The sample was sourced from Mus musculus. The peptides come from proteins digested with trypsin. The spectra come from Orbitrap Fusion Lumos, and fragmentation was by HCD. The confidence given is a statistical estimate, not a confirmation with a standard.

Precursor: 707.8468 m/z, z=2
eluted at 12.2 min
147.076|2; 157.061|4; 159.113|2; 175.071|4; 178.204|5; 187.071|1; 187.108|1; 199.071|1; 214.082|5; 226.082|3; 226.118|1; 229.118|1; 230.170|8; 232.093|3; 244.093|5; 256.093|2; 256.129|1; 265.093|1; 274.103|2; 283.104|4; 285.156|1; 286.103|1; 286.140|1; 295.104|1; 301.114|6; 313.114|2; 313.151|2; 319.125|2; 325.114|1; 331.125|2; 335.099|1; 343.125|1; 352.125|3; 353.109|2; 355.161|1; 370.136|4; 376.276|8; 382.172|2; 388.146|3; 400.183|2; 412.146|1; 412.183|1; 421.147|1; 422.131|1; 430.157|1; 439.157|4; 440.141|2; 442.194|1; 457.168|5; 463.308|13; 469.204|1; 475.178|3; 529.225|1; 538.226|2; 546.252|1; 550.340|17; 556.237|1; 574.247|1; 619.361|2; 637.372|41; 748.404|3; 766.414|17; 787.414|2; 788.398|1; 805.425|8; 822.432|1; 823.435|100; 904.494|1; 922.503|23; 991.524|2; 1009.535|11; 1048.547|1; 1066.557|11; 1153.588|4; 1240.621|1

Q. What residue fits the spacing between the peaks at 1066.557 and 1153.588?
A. The difference is 87.031, which corresponds to serine (S), residue mass 87.032.

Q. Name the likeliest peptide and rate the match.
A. SSSSGSVGESSSK(+229.16) 0.99

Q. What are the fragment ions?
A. 823.44 -> y6, 637.37 -> y4, 922.50 -> y7, 550.34 -> y3, 766.41 -> y5, 463.31 -> y2, 1066.56 -> y9, 1009.54 -> y8, 376.28 -> y1, 230.17 -> tag ion, 805.43 -> y6-H2O, 214.08 -> int(SSG-H2O), 244.09 -> b3-H2O, 175.07 -> b2, 157.06 -> b2-H2O, 1153.59 -> y10, 232.09 -> int(SSG), 748.40 -> y5-H2O, 475.18 -> b6-H2O, 388.15 -> b5-H2O, 319.13 -> int(SSSG), 147.08 -> a2, 331.13 -> b4-H2O, 619.36 -> y4-H2O, 274.10 -> int(GES), 991.52 -> y8-H2O, 256.09 -> int(GES-H2O), 159.11 -> int(SV-CO), 904.49 -> y7-H2O, 1048.55 -> y9-H2O, 187.11 -> int(SV), 187.07 -> int(GE), 1240.62 -> y11, 286.14 -> int(VGE), 574.25 -> b7-H2O

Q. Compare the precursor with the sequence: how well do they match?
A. The theoretical m/z is 707.8466, which gives an error of +0.3 ppm.

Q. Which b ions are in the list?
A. b2.

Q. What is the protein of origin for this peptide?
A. Keratin, type I cytoskeletal 10 (KRT10, P13645, Homo sapiens), residues 568 to 580.